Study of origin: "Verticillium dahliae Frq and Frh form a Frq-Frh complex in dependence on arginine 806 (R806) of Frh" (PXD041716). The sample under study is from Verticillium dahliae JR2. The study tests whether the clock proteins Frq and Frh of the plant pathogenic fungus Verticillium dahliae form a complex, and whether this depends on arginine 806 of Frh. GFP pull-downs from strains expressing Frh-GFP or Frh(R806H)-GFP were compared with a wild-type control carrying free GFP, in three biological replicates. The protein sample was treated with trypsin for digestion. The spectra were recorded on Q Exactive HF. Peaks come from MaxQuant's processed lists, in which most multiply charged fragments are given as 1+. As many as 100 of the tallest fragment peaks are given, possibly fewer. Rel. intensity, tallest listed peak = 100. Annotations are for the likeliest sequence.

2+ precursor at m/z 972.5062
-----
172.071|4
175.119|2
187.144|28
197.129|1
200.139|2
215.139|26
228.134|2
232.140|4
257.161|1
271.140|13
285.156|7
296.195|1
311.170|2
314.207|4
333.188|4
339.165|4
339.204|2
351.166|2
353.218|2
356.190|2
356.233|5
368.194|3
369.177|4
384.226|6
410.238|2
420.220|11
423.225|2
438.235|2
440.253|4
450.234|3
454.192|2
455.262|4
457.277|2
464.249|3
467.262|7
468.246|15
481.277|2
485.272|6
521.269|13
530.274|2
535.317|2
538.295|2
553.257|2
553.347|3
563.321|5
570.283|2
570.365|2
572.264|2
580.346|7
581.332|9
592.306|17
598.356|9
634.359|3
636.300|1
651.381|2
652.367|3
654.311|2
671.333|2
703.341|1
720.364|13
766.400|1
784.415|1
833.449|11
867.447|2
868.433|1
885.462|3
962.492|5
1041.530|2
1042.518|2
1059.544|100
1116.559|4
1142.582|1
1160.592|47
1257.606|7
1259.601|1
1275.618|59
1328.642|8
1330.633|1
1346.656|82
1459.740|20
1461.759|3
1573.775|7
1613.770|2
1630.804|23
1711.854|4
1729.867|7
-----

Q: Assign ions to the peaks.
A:
m/z 175.119: y1+ +R
m/z 232.140: y2+ +G
m/z 333.188: y3+ +T
m/z 420.220: y4+ +S
m/z 521.269: y5+ +T
m/z 592.306: y6+ +A
m/z 720.364: y7+ +Q
m/z 833.449: y8+ +L
m/z 962.492: y9+ +E
m/z 1059.544: y10+ +P
m/z 530.274: y10++
m/z 1160.592: y11+ +T
m/z 1275.618: y12+ +D
m/z 1346.656: y13+ +A
m/z 1459.740: y14+ +L
m/z 1573.775: y15+ +N
m/z 1630.804: y16+ +G
m/z 1729.867: y17+ +V
m/z 215.139: b2+ +TI
m/z 314.207: b3+ +V
m/z 485.272: b5+ +GN
m/z 598.356: b6+ +L
m/z 784.415: b8+ +AD
m/z 885.462: b9+ +T
m/z 703.341: y7-NH3+
m/z 1041.530: y10-H2O+
m/z 1042.518: y10-NH3+
m/z 1142.582: y11-H2O+
m/z 1257.606: y12-H2O+
m/z 1328.642: y13-H2O+
m/z 1613.770: y16-NH3+
m/z 1711.854: y17-H2O+
m/z 197.129: b2-H2O+
m/z 296.195: b3-H2O+
m/z 353.218: b4-H2O+
m/z 467.262: b5-H2O+
m/z 468.246: b5-NH3+
m/z 580.346: b6-H2O+
m/z 581.332: b6-NH3+
m/z 651.381: b7-H2O+
m/z 652.367: b7-NH3+
m/z 187.144: a2+
m/z 457.277: a5+
m/z 570.365: a6+
m/z 172.071: int. GN
m/z 200.139: int. NL-CO
m/z 228.134: int. NL
m/z 271.140: int. VGN
m/z 285.156: int. GNL
m/z 384.226: int. IVGN

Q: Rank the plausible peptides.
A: TIVGNLADTPELQATSTGR, 99%

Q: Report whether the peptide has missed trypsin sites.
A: No, none.

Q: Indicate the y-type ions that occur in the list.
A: y1, y2, y3, y4, y5, y6, y7, y8, y9, y10, y11, y12, y13, y14, y15, y16 and y17.